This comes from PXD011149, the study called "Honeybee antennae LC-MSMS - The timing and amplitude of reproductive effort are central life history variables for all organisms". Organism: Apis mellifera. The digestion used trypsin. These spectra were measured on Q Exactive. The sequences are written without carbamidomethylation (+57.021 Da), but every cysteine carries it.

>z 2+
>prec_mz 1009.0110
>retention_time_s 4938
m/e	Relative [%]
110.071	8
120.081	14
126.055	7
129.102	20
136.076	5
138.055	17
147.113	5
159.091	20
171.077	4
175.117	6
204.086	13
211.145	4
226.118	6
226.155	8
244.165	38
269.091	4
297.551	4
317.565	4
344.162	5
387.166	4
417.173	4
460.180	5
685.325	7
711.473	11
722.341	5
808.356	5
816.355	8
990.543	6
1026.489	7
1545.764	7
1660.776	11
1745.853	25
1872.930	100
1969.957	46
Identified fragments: 120.081 Imm-F, 129.102 y1-H2O, 147.113 y1, 159.091 Imm-W, 171.077 b2-H2O, 226.155 y2-H2O, 244.165 y2, 387.166 internal-WEA, 417.173 internal-TWE, 685.325 b6, 722.341 b12-NH3²⁺, 816.355 b7, 1026.489 b9, 1660.776 b14
Suggested sequence: TSQRPDMPLFTWEAIPK
P(correct): 0.90
Calculated monoisotopic mass: 2016.0139 Da
Mass error: -3.2 ppm
Intensity explained: 35%
Bond coverage: 6 of 16
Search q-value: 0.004
Source protein: Neuroglian isoform X1 (411829, A0A7M7MKH7)
Protein positions: 1010-1026